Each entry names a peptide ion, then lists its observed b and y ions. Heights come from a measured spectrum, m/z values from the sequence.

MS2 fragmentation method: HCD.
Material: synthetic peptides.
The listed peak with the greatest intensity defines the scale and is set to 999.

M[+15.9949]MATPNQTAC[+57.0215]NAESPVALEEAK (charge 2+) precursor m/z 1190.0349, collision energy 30
m/z=218.15; y=233; label=y2 / m/z=279.08; y=322; label=b2 / m/z=347.19; y=121; label=y3 / m/z=350.12; y=301; label=b3 / m/z=451.17; y=390; label=b4 / m/z=476.24; y=358; label=y4 /
m/z=589.32; y=254; label=y5 / m/z=660.36; y=410; label=y6 / m/z=790.32; y=93; label=b7 / m/z=856.48; y=627; label=y8 / m/z=891.37; y=86; label=b8 / m/z=943.51; y=515; label=y9 /
m/z=964.95; y=999; label=y18++ / m/z=1015.48; y=109; label=y19++ / m/z=1072.55; y=264; label=y10 / m/z=1143.59; y=263; label=y11 / m/z=1257.63; y=211; label=y12 / m/z=1417.66; y=343; label=y13 /
m/z=1488.70; y=363; label=y14 / m/z=1523.59; y=71; label=b14 / m/z=1589.75; y=273; label=y15 / m/z=1928.90; y=320; label=y18

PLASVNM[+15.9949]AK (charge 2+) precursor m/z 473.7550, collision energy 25
m/z=147.11; y=109; label=y1 / m/z=211.14; y=475; label=b2 / m/z=282.18; y=185; label=b3 / m/z=365.19; y=65; label=y3 / m/z=369.21; y=49; label=b4 / m/z=425.23; y=33; label=y8++ /
m/z=479.23; y=79; label=y4 / m/z=578.30; y=82; label=y5 / m/z=665.33; y=237; label=y6 / m/z=736.37; y=999; label=y7 / m/z=849.45; y=214; label=y8

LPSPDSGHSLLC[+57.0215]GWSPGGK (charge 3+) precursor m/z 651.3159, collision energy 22
m/z=211.14; y=84; label=b2 / m/z=298.18; y=105; label=b3 / m/z=496.25; y=256; label=b10++ / m/z=552.79; y=327; label=b11++ / m/z=632.80; y=163; label=b12++ / m/z=688.34; y=259; label=y7 /
m/z=721.85; y=174; label=y14++ / m/z=827.89; y=661; label=y16++ / m/z=848.37; y=342; label=y8 / m/z=871.40; y=999; label=y17++ / m/z=919.93; y=430; label=y18++ / m/z=961.46; y=95; label=y9 /
m/z=1161.57; y=68; label=y11

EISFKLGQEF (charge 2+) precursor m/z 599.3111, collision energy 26
m/z=166.09; y=343; label=y1 / m/z=243.13; y=192; label=b2 / m/z=295.13; y=71; label=y2 / m/z=330.17; y=28; label=b3 / m/z=423.19; y=15; label=y3 / m/z=434.73; y=14; label=y7++ /
m/z=452.25; y=8; label=b8++ / m/z=478.25; y=57; label=y8++ / m/z=480.21; y=22; label=y4 / m/z=516.77; y=50; label=b9++ / m/z=534.79; y=12; label=y9++ / m/z=593.29; y=96; label=y5 /
m/z=605.33; y=9; label=b5 / m/z=718.41; y=15; label=b6 / m/z=721.39; y=267; label=y6 / m/z=775.43; y=16; label=b7 / m/z=868.46; y=209; label=y7 / m/z=903.49; y=62; label=b8 /
m/z=955.49; y=999; label=y8 / m/z=1032.54; y=72; label=b9 / m/z=1068.57; y=8; label=y9

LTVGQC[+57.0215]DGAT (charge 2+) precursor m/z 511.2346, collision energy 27
m/z=120.07; y=131; label=y1 / m/z=215.14; y=999; label=b2 / m/z=371.23; y=88; label=b4 / m/z=499.29; y=32; label=b5 / m/z=523.18; y=48; label=y5 / m/z=708.26; y=43; label=y7 /
m/z=807.33; y=63; label=y8 / m/z=831.37; y=35; label=b8 / m/z=908.38; y=35; label=y9

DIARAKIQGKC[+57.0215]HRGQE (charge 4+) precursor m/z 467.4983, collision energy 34
m/z=148.06; y=164; label=y1 / m/z=228.63; y=5; label=b4++ / m/z=229.12; y=92; label=b2 / m/z=276.12; y=6; label=y2 / m/z=300.16; y=5; label=b3 / m/z=313.65; y=22; label=y5++ /
m/z=328.20; y=9; label=b6++ / m/z=333.14; y=6; label=y3 / m/z=367.17; y=3; label=y9+++ / m/z=384.74; y=67; label=b7++ / m/z=393.67; y=47; label=y6++ / m/z=404.87; y=33; label=y10+++ /
m/z=414.56; y=10; label=b11+++ / m/z=447.57; y=6; label=y11+++ / m/z=448.77; y=4; label=b8++ / m/z=456.26; y=150; label=b4 / m/z=457.72; y=18; label=y7++ / m/z=460.25; y=23; label=b12+++ /
m/z=471.25; y=5; label=y12+++ / m/z=486.23; y=124; label=y8++ / m/z=489.24; y=45; label=y4 / m/z=512.28; y=42; label=b13+++ / m/z=523.28; y=32; label=y13+++ / m/z=527.29; y=26; label=b5 /
m/z=531.29; y=46; label=b14+++ / m/z=546.96; y=999; label=y14+++ / m/z=550.26; y=86; label=y9++ / m/z=573.98; y=153; label=b15+++ / m/z=584.65; y=52; label=y15+++ / m/z=606.80; y=76; label=y10++ /
m/z=626.30; y=54; label=y5 / m/z=655.39; y=112; label=b6 / m/z=706.36; y=9; label=y12++ / m/z=768.47; y=6; label=b7 / m/z=786.33; y=41; label=y6 / m/z=914.43; y=4; label=y7 /
m/z=971.45; y=10; label=y8

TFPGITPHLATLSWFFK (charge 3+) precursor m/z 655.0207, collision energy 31
m/z=147.11; y=98; label=y1 / m/z=221.13; y=999; label=y3++ / m/z=249.12; y=133; label=b2 / m/z=294.18; y=146; label=y2 / m/z=441.25; y=95; label=y3 / m/z=625.34; y=118; label=y10++ /
m/z=627.33; y=63; label=y4 / m/z=673.87; y=152; label=y11++ / m/z=714.36; y=96; label=y5 / m/z=724.39; y=49; label=y12++ / m/z=780.93; y=21; label=y13++ / m/z=809.44; y=126; label=y14++ /
m/z=827.45; y=54; label=y6 / m/z=857.97; y=337; label=y15++ / m/z=928.49; y=100; label=y7 / m/z=999.53; y=223; label=y8 / m/z=1112.61; y=110; label=y9 / m/z=1249.67; y=28; label=y10 /
m/z=1249.69; y=28; label=b12 / m/z=1346.73; y=148; label=y11

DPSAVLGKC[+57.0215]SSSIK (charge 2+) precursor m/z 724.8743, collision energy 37
m/z=147.11; y=288; label=y1 / m/z=213.09; y=327; label=b2 / m/z=260.20; y=111; label=y2 / m/z=300.12; y=419; label=b3 / m/z=347.23; y=82; label=y3 / m/z=371.16; y=559; label=b4 /
m/z=405.21; y=25; label=y7++ / m/z=433.72; y=53; label=y8++ / m/z=434.26; y=93; label=y4 / m/z=470.22; y=516; label=b5 / m/z=490.27; y=99; label=y9++ / m/z=521.29; y=185; label=y5 /
m/z=539.80; y=74; label=y10++ / m/z=575.32; y=70; label=y11++ / m/z=583.31; y=106; label=b6 / m/z=618.83; y=72; label=y12++ / m/z=667.36; y=215; label=y13++ / m/z=681.32; y=392; label=y6 /
m/z=809.42; y=150; label=y7 / m/z=866.44; y=999; label=y8 / m/z=928.46; y=31; label=b9 / m/z=979.52; y=867; label=y9 / m/z=1078.59; y=359; label=y10 / m/z=1149.63; y=148; label=y11 /
m/z=1189.55; y=27; label=b12 / m/z=1236.66; y=163; label=y12

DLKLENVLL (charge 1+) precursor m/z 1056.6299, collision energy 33
m/z=229.12; y=264; label=b2 / m/z=245.19; y=59; label=y2 / m/z=470.30; y=999; label=b4 / m/z=599.34; y=851; label=b5 / m/z=713.38; y=363; label=b6 / m/z=812.45; y=805; label=b7 /
m/z=828.52; y=253; label=y7 / m/z=925.54; y=354; label=b8 / m/z=941.60; y=158; label=y8

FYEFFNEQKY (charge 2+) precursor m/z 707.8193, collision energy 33
m/z=182.08; y=172; label=y1 / m/z=310.18; y=539; label=y2 / m/z=311.14; y=999; label=b2 / m/z=438.23; y=164; label=y3 / m/z=440.18; y=665; label=b3 / m/z=567.28; y=116; label=y4 /
m/z=587.25; y=93; label=b4 / m/z=681.32; y=441; label=y5 / m/z=828.39; y=476; label=y6 / m/z=975.46; y=688; label=y7 / m/z=1104.50; y=799; label=y8 / m/z=1267.56; y=103; label=y9